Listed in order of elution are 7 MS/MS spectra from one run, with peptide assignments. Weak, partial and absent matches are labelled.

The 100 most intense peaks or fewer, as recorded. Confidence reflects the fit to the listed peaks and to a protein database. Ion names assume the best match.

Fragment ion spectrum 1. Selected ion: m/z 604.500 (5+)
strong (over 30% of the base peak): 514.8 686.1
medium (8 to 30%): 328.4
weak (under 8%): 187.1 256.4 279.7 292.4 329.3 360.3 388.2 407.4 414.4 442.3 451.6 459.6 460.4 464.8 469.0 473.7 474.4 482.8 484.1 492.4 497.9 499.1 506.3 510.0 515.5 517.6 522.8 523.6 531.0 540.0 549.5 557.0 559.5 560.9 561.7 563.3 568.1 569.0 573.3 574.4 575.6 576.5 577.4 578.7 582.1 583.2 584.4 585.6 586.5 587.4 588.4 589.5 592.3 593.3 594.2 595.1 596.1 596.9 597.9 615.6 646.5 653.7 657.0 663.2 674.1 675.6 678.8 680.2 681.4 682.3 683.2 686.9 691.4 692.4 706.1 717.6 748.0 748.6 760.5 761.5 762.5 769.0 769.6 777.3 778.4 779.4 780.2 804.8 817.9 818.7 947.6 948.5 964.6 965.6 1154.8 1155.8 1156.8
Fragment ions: none made
Rank 1: no peptide assigned
Precursor neutral mass: 3017.464 Da

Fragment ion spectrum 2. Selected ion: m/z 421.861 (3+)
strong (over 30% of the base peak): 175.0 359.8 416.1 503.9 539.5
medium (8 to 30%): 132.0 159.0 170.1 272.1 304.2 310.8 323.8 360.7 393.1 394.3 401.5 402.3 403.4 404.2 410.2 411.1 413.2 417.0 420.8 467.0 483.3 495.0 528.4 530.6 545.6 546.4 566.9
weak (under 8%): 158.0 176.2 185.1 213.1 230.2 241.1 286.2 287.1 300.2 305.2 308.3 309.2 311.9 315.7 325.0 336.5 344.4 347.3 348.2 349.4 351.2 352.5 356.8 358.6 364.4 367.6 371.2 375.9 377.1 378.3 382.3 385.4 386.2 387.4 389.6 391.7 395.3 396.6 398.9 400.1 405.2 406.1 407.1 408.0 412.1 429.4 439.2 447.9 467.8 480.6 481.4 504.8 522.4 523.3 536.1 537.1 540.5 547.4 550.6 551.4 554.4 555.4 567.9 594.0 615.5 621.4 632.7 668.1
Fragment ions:
y1 +R: 175.0
y2 +E: 304.2
y8^2: 503.9
y9^2 +A: 539.5
b6^2: 359.8
b9^2 +ELE: 545.6
parent-H2O^3: 416.1
W immonium: 159.0
Rank 1: WAPLPDELER and a calcium ion in place of two protons (+37.947 Da), position not fixed by the fragments
How sure: 90%
Precursor neutral mass: 1262.561 Da

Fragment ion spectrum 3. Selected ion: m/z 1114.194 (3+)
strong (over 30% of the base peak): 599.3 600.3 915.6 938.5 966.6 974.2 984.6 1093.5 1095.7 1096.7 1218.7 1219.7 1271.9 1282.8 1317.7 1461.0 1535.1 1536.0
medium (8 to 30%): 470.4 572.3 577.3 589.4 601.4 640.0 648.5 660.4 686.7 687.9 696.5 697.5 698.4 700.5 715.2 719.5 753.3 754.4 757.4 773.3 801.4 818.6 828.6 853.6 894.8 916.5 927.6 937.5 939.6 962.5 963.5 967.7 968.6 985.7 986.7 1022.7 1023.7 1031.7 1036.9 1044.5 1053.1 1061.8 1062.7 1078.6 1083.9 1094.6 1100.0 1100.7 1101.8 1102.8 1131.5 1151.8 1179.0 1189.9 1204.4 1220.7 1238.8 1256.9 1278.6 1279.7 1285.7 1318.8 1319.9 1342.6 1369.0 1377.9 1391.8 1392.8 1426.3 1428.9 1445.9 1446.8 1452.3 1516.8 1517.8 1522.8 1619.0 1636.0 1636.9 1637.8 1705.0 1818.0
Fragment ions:
y6: 572.3
y7 +K: 700.5
y8 +G: 757.4
y9 +A: 828.6
y10 +S: 915.6
y11 +E: 1044.5
y12 +S: 1131.5
y13 +S: 1218.7
y14 +V: 1317.7
y16 +AQ: 1516.8
y19 +LST: 1818.0
y21^2 +LM: 1031.7
y22^2 +Q: 1095.7
y24^2 +MG: 1189.9
b4: 577.3
b5 +A: 648.5
b6 +A: 719.5
b8 +NE: 962.5
b9 +M: 1093.5
b11 +GQ: 1278.6
b11^2: 640.0
b12 +L: 1391.8
b12^2: 696.5
b13 +M: 1522.8
b14^2 +L: 818.6
b19^2: 1061.8
b23^2: 1256.9
b30^2: 1535.1
y10+i: 916.5
b8+i: 963.5
b9+i: 1094.6
y13+i: 1219.7
y14+i: 1318.8
b12+i: 1392.8
Rank 1: RYEQAANEMGQLMLSTAQVSSESAGKGGGEPR with an M+1 precursor
How sure: 80%
Runners-up: RYEQAANEMGQLMLSTAQ[Deamidated]VSSESAGKGGGEPR, 10%
A deamidated peptide is hard to tell from a heavier isotope of the unmodified one.
Precursor neutral mass: 3339.560 Da (M+1 peak)

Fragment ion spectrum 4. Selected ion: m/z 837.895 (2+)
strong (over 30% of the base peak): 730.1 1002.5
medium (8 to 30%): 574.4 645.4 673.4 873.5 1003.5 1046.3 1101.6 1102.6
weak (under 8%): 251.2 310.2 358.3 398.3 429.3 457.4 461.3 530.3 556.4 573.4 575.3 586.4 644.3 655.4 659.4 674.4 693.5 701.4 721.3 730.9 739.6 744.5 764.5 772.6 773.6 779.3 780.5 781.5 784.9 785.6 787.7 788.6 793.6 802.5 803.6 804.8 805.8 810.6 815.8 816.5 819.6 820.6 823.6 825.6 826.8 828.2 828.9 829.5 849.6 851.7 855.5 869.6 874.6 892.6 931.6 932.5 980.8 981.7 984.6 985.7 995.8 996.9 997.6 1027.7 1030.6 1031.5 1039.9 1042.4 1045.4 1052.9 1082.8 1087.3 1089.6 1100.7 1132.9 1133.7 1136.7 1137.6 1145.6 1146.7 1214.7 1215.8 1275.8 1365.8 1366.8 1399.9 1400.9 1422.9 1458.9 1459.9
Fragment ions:
y2 +YK: 310.2
y4 +GY: 530.3
y5 +N[Deamidated]: 645.4
y6 +V: 744.5
y7 +E: 873.5
y8 +E: 1002.5
y9 +V: 1101.6
y10 +L: 1214.7
y12^2 +PF: 730.1
b4: 461.3
b5 +L: 574.4
b6 +V: 673.4
b7 +E: 802.5
b8 +E: 931.6
b9 +V: 1030.6
b10 +N[Deamidated]: 1145.6
b12 +GY: 1365.8
y7-H2O: 855.5
y8-H2O: 984.6
b5-H2O: 556.4
b6-H2O: 655.4
b5+i: 575.3
b6+i: 674.4
b7+i: 803.6
y7+i: 874.6
b8+i: 932.5
y8+i: 1003.5
b9+i: 1031.5
y9+i: 1102.6
b10+i: 1146.7
y10+i: 1215.8
b12+i: 1366.8
Rank 1: TDPFLVEEVN[Deamidated]GYYK
How sure: 98%
Calculated mass: 1673.7825 Da
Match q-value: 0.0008
Precursor neutral mass: 1673.775 Da
Residues whose order the peaks leave open: T1-D2, P3-F4, G11-Y12, Y13-K14

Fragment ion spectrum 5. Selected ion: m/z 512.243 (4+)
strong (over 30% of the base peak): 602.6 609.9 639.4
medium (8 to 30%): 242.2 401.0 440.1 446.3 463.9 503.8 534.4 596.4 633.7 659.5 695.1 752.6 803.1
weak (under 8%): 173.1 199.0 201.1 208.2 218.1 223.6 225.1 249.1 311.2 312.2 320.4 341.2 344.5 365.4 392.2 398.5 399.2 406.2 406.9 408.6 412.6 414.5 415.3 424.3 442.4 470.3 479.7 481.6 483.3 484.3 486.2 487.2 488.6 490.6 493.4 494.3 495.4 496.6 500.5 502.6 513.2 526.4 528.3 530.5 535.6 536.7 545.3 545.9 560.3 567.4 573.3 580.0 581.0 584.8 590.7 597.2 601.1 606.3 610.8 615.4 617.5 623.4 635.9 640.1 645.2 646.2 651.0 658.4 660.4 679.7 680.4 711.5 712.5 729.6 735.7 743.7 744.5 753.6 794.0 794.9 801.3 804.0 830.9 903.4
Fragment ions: none made
Rank 1: not identified
Precursor neutral mass: 2044.943 Da

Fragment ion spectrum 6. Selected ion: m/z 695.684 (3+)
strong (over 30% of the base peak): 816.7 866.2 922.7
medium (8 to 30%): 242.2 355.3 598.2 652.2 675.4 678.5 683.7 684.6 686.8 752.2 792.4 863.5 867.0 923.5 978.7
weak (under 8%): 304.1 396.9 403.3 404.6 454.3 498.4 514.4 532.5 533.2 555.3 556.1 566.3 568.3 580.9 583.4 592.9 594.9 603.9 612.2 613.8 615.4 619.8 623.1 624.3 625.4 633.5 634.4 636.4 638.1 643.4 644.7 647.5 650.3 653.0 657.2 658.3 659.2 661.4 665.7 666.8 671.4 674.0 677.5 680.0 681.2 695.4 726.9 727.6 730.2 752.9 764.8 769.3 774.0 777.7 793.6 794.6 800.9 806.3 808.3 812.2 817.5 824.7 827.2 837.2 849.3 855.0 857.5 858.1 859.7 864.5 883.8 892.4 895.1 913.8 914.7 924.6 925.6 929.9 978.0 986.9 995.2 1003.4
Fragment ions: none made
Rank 1: no reliable match
Precursor neutral mass: 2084.030 Da

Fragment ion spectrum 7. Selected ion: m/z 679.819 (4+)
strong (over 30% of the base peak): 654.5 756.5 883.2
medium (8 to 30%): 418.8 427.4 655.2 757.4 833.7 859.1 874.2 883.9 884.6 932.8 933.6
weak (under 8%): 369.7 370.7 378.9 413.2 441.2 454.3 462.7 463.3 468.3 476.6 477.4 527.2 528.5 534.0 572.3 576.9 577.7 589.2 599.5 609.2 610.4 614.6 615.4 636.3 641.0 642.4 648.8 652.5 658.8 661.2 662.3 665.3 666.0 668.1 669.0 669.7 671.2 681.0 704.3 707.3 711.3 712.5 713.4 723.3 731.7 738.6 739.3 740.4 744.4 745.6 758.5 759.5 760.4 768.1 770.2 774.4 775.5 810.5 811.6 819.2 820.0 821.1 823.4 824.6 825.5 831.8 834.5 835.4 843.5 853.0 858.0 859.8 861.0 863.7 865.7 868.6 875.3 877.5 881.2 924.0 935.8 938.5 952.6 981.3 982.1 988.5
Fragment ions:
y6: 744.4
y8 +LM: 988.5
y13^2: 833.7
y14^2 +V: 883.2
y15^2 +V: 932.8
y16^3 +P: 654.5
y21^3: 859.1
b6: 642.4
b7 +N: 756.5
b8^2 +P: 427.4
b9 +V: 952.6
y14-H2O^2 or y14-NH3^2: 874.2
y6+i: 745.6
b7+i: 757.4
Rank 1: AAIRDDNPVVMLEHELMYGETFK with a potassium ion in place of a proton (+37.956 Da); the site is not settled
How sure: 90%
Precursor neutral mass: 2715.247 Da

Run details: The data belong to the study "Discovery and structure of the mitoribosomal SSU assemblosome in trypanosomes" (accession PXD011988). The biological material was derived from Trypanosoma brucei brucei TREU927. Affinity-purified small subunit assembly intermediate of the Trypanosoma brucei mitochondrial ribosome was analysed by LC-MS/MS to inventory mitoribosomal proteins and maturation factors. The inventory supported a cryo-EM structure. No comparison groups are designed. The sample: strain: TREU927; material: affinity-purified mitoribosomal small subunit assembly intermediate. Enzyme used for proteolysis: trypsin. Instrument used: LTQ Orbitrap Elite. Fragments were measured at unit resolution, so match them within 0.5 m/z.